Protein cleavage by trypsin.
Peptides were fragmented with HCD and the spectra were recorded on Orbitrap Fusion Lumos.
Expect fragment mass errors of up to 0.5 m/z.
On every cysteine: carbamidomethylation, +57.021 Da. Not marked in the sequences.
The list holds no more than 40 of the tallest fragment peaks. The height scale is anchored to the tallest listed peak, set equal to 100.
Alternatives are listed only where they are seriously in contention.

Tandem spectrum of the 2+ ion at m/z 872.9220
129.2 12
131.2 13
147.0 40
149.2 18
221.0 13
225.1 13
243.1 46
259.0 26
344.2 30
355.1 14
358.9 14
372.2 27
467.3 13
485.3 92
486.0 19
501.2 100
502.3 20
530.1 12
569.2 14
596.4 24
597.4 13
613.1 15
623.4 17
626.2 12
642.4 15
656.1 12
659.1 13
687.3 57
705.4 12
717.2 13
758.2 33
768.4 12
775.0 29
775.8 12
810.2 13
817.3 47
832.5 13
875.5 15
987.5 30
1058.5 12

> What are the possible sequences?
(-17.03)-QM(+15.99)IEWALGGFQPSGPK 0.99

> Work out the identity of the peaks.
y1+ +K (147.0) | y5+ (485.3) | y8+ +GFQ (817.3) | y10+ +LG (987.5) | y11+ +A (1058.5) | b2+ +(-17.03)-QM(+15.99) (259.0) | b3+ +I (372.2) | b4+ +E (501.2) | b6+ +WA (758.2) | y5-H2O+ (467.3) | b3-NH3+ (355.1) | b5+ or y13++ (687.3) | b4+ iso1 (502.3)